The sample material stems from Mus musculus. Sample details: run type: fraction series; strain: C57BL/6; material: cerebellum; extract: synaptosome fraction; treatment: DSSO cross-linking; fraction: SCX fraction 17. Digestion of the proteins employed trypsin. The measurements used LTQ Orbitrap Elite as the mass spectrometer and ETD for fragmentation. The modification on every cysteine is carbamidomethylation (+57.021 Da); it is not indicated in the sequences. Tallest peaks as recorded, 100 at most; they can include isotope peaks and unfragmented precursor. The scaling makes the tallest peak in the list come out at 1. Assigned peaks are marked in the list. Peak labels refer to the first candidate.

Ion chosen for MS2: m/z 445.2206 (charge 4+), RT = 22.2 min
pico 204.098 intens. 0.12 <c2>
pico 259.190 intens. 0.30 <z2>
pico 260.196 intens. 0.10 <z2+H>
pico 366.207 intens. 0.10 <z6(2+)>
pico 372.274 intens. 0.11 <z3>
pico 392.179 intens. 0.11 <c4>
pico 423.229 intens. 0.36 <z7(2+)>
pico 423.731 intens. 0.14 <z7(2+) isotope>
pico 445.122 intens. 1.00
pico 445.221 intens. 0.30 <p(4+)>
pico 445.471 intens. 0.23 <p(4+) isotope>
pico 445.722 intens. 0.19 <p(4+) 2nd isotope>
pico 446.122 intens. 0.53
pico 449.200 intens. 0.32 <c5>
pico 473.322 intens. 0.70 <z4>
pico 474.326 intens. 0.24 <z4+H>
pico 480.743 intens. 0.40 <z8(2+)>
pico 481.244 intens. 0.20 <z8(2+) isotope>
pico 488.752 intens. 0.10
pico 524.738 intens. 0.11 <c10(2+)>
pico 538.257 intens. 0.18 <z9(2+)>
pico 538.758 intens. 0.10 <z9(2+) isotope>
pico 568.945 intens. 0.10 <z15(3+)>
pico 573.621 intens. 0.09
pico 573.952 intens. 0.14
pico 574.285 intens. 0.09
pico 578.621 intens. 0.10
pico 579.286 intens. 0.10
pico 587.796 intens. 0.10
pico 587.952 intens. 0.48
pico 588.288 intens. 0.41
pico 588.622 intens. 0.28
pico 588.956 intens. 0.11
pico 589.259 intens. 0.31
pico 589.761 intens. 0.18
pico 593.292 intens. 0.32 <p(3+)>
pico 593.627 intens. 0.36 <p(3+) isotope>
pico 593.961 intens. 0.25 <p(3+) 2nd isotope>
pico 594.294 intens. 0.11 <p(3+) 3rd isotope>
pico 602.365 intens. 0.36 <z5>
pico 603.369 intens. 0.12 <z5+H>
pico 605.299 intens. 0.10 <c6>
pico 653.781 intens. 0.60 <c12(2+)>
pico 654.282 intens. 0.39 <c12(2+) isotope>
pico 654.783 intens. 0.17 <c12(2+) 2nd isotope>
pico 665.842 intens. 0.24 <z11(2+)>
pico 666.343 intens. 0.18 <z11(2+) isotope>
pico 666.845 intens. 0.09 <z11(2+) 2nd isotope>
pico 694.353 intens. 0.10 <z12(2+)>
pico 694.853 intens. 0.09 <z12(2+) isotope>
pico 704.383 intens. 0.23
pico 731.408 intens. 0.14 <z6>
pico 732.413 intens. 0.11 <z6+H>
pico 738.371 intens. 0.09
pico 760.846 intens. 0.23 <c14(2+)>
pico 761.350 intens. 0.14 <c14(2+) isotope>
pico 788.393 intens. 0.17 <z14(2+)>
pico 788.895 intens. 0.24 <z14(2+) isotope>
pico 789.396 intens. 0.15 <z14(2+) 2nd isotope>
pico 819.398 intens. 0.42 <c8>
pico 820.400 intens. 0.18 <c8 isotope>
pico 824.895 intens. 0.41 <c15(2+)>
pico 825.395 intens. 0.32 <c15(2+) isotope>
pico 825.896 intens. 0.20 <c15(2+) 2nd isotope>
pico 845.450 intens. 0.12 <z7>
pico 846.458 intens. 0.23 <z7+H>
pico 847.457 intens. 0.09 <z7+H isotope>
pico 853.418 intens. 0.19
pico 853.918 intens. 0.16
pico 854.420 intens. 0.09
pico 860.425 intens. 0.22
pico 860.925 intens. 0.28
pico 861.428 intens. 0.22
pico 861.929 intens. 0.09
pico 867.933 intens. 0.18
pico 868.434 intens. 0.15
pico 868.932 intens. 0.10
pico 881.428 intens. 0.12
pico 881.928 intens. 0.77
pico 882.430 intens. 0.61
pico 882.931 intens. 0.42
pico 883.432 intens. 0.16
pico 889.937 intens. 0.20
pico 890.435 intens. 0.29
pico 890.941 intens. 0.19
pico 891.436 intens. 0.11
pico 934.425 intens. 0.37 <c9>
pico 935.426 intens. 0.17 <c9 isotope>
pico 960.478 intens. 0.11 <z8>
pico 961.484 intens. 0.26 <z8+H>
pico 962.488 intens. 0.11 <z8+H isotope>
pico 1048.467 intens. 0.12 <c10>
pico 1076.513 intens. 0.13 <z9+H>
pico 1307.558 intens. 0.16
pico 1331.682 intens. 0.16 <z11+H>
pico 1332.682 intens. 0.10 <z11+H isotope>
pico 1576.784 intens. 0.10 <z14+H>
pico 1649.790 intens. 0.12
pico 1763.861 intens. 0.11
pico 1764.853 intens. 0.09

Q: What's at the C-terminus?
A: K = lysine.

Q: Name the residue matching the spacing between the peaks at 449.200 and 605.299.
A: The distance between the peaks is 156.099, which fits the residue mass of arginine (R), 156.101.

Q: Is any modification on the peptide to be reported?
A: No modifications to list.

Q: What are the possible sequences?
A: GETSGRVDDNEETIKK (confidence 99%)

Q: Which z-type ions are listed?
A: z2, z3, z4, z5, z6, z7, z8, z9, z11, z12, z14 and z15.